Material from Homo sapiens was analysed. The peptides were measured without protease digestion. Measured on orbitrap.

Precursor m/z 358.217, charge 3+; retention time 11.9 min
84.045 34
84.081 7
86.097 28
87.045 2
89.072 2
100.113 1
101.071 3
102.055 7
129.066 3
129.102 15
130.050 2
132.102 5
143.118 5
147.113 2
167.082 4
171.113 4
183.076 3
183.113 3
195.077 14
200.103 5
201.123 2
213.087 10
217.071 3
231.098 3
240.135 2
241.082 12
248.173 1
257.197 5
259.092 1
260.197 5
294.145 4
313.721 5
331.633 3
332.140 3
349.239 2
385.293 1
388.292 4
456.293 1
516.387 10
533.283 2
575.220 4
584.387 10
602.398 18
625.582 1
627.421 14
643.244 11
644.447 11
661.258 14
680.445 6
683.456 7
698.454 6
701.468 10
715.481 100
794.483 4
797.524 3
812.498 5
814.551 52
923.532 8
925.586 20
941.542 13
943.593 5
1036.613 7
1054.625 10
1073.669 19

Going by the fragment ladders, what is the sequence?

The precursor m/z of 358.217 at charge 3+ translates to a neutral mass of 1071.629 Da.

y series, C-terminal residue first, counted from water plus a proton (19.018):
y1 132.102: +113.084 = L/I
y2 260.197: +128.095 = K
y3 388.292: +128.095 = K
y4 516.387: +128.095 = K
y5 644.447: +128.060 = Q
y6 715.481: +71.034 = A
y7 814.551: +99.070 = V
y8 943.593: +129.042 = E
Last y -> MH+ (whole peptide): 129.04 = E

b series, N-terminal end first, starting from the mass of a proton (1.007):
b2 259.092: +258.085 = perhaps E + E
b? 941.542: +682.450 = a gap, not read here
Difference between MH+ less water and the last b ion: 113.08 = L/I

The matched peptide is EEVAQKKKI, calculated mass 1071.629 Da. Caveat: nothing in these steps tells L from I.

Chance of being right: 99%
Labelled peaks:
84.045: E-H2O immonium
84.081: K-NH3 immonium
86.097: L/I immonium
101.071: Q immonium
102.055: a1
132.102: y1
143.118: internal-VA-CO
171.113: internal-VA
200.103: internal-AQ
231.098: a2
241.082: b2-H2O
257.197: internal-KK
259.092: b2
260.197: y2
385.293: internal-KKK
388.292: y3
456.293: internal-AQKK
516.387: y4
627.421: y5-NH3
644.447: y5
698.454: y6-NH3
715.481: y6
797.524: y7-NH3
814.551: y7
923.532: b8-H2O
925.586: y8-H2O
941.542: b8
943.593: y8